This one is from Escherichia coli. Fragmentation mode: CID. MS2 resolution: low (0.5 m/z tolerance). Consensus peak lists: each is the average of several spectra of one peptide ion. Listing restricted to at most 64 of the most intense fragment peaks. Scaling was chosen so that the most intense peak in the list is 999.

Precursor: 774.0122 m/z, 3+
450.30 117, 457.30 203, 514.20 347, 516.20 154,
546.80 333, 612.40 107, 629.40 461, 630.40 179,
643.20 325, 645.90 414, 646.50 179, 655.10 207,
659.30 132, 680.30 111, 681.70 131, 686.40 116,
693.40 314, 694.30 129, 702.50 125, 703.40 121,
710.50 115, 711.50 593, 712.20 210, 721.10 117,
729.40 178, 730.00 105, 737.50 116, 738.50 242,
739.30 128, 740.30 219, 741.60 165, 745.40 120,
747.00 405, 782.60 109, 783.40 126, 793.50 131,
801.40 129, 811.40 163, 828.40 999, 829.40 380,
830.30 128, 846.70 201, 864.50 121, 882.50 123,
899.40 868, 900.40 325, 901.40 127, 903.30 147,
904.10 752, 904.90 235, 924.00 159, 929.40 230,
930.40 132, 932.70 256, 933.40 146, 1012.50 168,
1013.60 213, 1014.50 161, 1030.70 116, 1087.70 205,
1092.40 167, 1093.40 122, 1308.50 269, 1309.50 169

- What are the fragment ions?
  m/z 457.30: y3 +YM[Oxidation]K
m/z 514.20: y4 +G
m/z 643.20: y5 +E
m/z 828.40: y7 +AN
m/z 899.40: y8 +A
m/z 450.30: y8(2+)
m/z 1012.50: y9 +L
m/z 846.70: y15(2+)
m/z 516.20: b4
m/z 629.40: b5 +L
m/z 686.40: b6 +G
m/z 801.40: b7 +D
m/z 929.40: b8 +Q
m/z 1092.40: b9 +Y
m/z 546.80: b9(2+)
m/z 1308.50: b11 +SE
m/z 711.50: b12(2+) +L
m/z 747.00: b13(2+) +A
m/z 782.60: b14(2+) +A
m/z 904.10: b16(2+) +NE
m/z 932.70: b17(2+) +G
m/z 1087.70: b19(2+) +YM[Oxidation]
m/z 740.30: y6-NH3
m/z 645.90: b11-H2O(2+)
m/z 702.50: b12-H2O(2+)
m/z 630.40: b5 13C
m/z 829.40: y7 13C
m/z 900.40: y8 13C
m/z 930.40: b8 13C
m/z 1093.40: b9 13C
m/z 1309.50: b11 13C

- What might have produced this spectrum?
  1. MQQQLGDQYSELAANEGYM[Oxidation]K (99%)